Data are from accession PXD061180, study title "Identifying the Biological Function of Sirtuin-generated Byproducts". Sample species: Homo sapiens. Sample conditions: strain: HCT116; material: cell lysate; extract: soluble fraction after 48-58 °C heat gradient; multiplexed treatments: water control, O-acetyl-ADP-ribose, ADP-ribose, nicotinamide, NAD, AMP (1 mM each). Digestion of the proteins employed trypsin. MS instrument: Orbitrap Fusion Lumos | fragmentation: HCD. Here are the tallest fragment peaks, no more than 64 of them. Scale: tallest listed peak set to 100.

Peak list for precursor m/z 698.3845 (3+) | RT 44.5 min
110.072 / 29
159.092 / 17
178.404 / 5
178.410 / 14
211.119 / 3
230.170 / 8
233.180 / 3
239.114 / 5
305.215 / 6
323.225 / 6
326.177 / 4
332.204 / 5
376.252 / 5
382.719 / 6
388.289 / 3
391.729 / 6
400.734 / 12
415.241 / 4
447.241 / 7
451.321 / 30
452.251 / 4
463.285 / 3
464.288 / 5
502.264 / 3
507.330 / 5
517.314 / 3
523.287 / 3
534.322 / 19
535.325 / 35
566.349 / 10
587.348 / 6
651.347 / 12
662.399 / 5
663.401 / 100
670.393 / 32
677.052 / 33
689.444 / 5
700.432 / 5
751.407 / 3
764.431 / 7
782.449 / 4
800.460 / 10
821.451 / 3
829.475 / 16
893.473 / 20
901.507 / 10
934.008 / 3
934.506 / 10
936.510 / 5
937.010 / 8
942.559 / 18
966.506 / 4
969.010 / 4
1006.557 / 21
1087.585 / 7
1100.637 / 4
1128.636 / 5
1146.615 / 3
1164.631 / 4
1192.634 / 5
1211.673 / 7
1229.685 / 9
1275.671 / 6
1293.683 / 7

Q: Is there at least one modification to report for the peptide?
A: Yes. Reportable: a TMTpro tag on the N-terminus, oxidation on M1 and a TMTpro tag on K12.

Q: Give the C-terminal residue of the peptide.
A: The residue is lysine (K).

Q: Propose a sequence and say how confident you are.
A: (+304.21)-M(+15.99)AQIELWTHPDK(+304.21), probability 99%

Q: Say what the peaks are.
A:
110.072 immonium H
159.092 immonium W
211.119 int. TH-CO
239.114 int. TH
305.215 intact tag
332.204 y3^2+
391.729 y4-H2O^2+
400.734 y4^2+
451.321 y1
452.251 b1
523.287 b2
566.349 y2
587.348 b3-CH4SO
651.347 b3
663.401 y3
677.052 prec-CH4SO^3+
700.432 b4-CH4SO
764.431 b4
782.449 y4-H2O
800.460 y4
821.451 y11^2+
829.475 b5-CH4SO
893.473 b5
901.507 y5
942.559 b6-CH4SO
1006.557 b6
1087.585 y6
1128.636 b7-CH4SO
1192.634 b7
1229.685 b8-CH4SO
1275.671 b8-H2O
1293.683 b8